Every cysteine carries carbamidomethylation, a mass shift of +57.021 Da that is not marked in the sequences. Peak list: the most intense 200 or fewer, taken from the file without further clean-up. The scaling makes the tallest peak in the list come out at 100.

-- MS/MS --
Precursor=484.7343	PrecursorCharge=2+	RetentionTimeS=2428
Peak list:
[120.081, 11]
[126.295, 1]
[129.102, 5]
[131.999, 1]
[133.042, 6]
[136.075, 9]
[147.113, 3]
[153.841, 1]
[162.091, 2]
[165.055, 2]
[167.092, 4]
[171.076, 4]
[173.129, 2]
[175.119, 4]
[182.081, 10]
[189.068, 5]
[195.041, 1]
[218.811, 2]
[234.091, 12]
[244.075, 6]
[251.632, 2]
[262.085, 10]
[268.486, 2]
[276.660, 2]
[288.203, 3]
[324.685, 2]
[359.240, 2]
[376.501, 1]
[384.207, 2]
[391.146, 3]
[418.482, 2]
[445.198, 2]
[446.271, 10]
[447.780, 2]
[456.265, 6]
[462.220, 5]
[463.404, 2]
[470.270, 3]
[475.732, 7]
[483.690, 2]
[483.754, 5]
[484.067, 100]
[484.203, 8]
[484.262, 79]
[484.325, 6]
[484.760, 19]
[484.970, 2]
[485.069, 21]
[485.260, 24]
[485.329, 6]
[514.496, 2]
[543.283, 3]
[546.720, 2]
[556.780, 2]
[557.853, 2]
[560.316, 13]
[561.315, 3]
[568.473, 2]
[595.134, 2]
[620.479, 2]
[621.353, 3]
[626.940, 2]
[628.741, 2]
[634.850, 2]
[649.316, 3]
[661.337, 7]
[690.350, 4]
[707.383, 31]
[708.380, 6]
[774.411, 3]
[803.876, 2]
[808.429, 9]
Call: CTFNSALR (prob. 99%)
Precursor error: -0.5 ppm; Explained intensity: 27%; Bond coverage: 7 of 7; Taxon: Schizosaccharomyces pombe; Observed mass: 967.454 Da
Interpreted peaks:
- y6, 707.383
- y5, 560.316
- a2, 234.091
- imm(F), 120.081
- b2, 262.085
- y4, 446.271
- y7, 808.429
- p-H2O(2+), 475.732
- b2-H2O, 244.075
- a1, 133.042
- y6+i, 708.380
- y6-NH3, 690.350
- y1, 175.119
- y5+i, 561.315
- y5-NH3, 543.283
- b3-H2O, 391.146
- y2, 288.203
- y3, 359.240

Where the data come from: This one is from Schizosaccharomyces pombe. Recorded for this sample: strain: h- cwf28-TAP::KanMX4; genotype: Cwf28 C-terminally TAP-tagged; material: tandem affinity purification eluate from cells; treatment: bait: Cwf28-TAP; medium: YE + 5S, 32 °C; extract: tandem affinity purification, tryptic digest. The peptides come from proteins digested with trypsin. Instrument = LTQ Orbitrap Elite; fragmentation = HCD.